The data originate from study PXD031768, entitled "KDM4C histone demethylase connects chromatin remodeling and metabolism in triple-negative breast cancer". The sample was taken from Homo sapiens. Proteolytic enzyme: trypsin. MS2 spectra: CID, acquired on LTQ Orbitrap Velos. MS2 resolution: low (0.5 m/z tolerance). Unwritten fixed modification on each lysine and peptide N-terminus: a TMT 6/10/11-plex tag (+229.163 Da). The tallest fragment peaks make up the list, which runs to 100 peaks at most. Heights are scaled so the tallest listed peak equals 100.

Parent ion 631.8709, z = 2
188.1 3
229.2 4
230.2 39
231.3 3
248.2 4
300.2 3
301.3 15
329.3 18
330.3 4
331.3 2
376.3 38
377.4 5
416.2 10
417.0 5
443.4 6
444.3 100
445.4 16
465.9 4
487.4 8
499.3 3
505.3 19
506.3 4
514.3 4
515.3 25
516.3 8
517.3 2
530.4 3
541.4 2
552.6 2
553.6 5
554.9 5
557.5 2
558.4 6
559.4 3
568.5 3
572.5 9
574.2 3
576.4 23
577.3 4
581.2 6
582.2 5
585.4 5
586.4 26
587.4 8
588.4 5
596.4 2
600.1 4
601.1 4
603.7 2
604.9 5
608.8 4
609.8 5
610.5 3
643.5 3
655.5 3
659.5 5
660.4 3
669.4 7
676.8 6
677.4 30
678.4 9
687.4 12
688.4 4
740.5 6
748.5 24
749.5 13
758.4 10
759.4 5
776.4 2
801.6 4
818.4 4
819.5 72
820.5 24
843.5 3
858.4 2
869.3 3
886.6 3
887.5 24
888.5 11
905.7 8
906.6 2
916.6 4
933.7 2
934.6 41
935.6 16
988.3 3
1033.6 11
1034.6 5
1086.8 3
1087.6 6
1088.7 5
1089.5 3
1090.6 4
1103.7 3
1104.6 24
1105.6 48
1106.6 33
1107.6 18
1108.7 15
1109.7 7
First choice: VDAATAEK, probability 99%
Mods: only the fixed ones
Chemical formula: C49[13C]8H97N11[15N]2O18
Intensity explained: 61%
Bond coverage: 7 of 7
Observed mass: 1261.727 Da
Peptide ends: one end was not made by the enzyme
Stretches of unproven order: none
Marked peaks:
m/z 376.3: y1 +K
m/z 505.3: y2 +E
m/z 576.4: y3 +A
m/z 677.4: y4 +T
m/z 748.5: y5 +A
m/z 819.5: y6 +A
m/z 934.6: y7 +D
m/z 329.3: b1 +V
m/z 444.3: b2 +D
m/z 515.3: b3 +A
m/z 586.4: b4 +A
m/z 687.4: b5 +T
m/z 758.4: b6 +A
m/z 887.5: b7 +E
m/z 801.6: y6-H2O
m/z 916.6: y7-H2O
m/z 669.4: b5-H2O
m/z 740.5: b6-H2O
m/z 301.3: a1
m/z 416.2: a2
m/z 487.4: a3 or y2-H2O
m/z 377.4: y1 isotope
m/z 445.4: b2 isotope
m/z 506.3: y2 isotope
m/z 516.3: b3 isotope
m/z 577.3: y3 isotope
m/z 587.4: b4 isotope
m/z 678.4: y4 isotope
m/z 688.4: b5 isotope
m/z 749.5: y5 isotope
m/z 759.4: b6 isotope
m/z 820.5: y6 isotope
m/z 888.5: b7 isotope
m/z 935.6: y7 isotope